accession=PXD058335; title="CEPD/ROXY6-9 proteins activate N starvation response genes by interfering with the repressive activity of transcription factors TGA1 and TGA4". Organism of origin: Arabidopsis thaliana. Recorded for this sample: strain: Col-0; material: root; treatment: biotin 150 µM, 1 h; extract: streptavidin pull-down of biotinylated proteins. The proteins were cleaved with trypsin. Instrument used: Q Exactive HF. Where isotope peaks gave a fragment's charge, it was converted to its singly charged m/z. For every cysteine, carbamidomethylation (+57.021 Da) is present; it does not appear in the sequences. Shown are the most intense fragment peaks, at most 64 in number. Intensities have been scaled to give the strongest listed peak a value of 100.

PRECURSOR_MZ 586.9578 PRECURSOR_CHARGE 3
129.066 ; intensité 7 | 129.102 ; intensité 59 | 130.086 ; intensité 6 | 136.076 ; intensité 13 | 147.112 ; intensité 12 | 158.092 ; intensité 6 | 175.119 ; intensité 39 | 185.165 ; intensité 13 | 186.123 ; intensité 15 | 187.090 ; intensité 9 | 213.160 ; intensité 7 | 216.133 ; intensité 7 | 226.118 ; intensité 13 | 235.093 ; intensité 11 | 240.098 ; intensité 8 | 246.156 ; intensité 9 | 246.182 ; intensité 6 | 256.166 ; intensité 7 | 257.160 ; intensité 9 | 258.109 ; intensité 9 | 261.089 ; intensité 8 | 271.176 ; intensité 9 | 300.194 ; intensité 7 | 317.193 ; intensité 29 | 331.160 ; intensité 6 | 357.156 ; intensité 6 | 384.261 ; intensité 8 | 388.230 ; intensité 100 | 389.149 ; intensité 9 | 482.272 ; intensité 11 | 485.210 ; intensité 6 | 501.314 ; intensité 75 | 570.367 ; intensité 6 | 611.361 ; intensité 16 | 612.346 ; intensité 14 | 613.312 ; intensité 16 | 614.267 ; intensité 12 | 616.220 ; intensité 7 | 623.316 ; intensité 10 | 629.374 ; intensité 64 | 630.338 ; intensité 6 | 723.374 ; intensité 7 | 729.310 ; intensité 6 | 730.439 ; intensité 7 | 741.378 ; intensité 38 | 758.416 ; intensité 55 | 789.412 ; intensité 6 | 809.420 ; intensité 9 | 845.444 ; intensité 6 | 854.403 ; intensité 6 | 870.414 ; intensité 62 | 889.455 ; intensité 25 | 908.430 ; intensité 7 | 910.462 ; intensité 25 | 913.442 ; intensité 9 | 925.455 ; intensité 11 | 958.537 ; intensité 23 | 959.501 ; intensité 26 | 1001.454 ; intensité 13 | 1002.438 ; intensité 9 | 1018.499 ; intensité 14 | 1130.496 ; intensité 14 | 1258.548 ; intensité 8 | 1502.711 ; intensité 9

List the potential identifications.
AGKPQMQEMEQLAAAR (near certain)

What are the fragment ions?
y4: 388.23
y5: 501.31
y6: 629.37
b8: 870.41
y7: 758.42
y1: 175.12
b7: 741.38
y3: 317.19
y8: 889.46
b6: 613.31
internal-GK: 186.12
y9: 1018.50
b10: 1130.50
y6-17: 612.35
b9: 1001.45
internal-PQ: 226.12
b5: 482.27
y2: 246.16
y13: 1502.71
internal-QE: 258.11
b3: 257.16
internal-MQE: 389.15
b11: 1258.55
internal-QE-18: 240.10
internal-EM: 261.09
b2: 129.07
internal-LAA: 256.17
y1-17: 158.09

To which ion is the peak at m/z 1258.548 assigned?
m/z 1258.548 is identified as b11, representing the first 11 residues (AGKPQMQEMEQ), charge 1+.